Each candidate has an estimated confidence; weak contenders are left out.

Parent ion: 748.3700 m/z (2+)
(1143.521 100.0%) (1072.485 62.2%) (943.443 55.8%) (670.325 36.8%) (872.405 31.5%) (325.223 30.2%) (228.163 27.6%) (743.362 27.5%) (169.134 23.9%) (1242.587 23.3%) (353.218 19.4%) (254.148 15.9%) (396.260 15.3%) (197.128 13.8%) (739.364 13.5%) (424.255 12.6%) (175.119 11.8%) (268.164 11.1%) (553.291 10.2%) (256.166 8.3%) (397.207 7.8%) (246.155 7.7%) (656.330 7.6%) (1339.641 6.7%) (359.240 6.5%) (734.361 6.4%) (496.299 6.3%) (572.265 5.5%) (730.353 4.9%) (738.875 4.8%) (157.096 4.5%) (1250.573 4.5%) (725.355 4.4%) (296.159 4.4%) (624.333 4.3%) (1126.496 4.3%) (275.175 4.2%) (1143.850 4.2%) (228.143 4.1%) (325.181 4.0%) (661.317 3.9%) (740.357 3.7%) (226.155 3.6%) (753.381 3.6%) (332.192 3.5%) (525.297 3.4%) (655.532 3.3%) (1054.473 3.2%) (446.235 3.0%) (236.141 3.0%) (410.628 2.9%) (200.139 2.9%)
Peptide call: [+27.9949]-KPVAEAESC[+57.0215]HLAR
Estimated confidence: good, 90%
Chemical formula: C62H102N20O21S
Monoisotopic mass: 1494.7249 Da
Share of listed intensity explained: 85%
From protein: Lactotransferrin (LTF, O77811)
Protein's organism: Equus caballus
Neutral mass: 1494.725 Da
Ions assigned: 175.119 y1, 246.155 y2, 359.240 y3, 496.299 y4, 656.330 y5, 743.362 y6, 872.405 y7, 943.443 y8, 1072.485 y9, 1143.521 y10, 572.265 y10 2+, 1242.587 y11, 1339.641 y12, 670.325 y12 2+, 157.096 b1, 254.148 b2, 353.218 b3, 424.255 b4, 624.333 b6, 753.381 b7, 1250.573 b11, 661.317 b12 2+, 725.355 y6-H2O, 1054.473 y9-H2O, 1126.496 y10-NH3, 236.141 b2-H2O, 226.155 a2, 325.223 a3, 396.260 a4, 739.364 precursor-H2O 2+, 169.134 int. PV-CO, 197.128 int. PV, 268.164 int. PVA, 397.207 int. PVAE

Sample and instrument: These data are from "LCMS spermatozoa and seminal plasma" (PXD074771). The sample comes from Equus caballus. Ejaculates separated into seminal plasma and sperm pellet; proteins digested and analysed by Vanquish nanoLC with Orbitrap Exploris 240 in DDA mode; Sequest HT search against horse UniProt proteome, 1% FDR. The sample: material: spermatozoa (semen pellet). Digestion of the proteins employed trypsin. Ion dissociation was performed by HCD.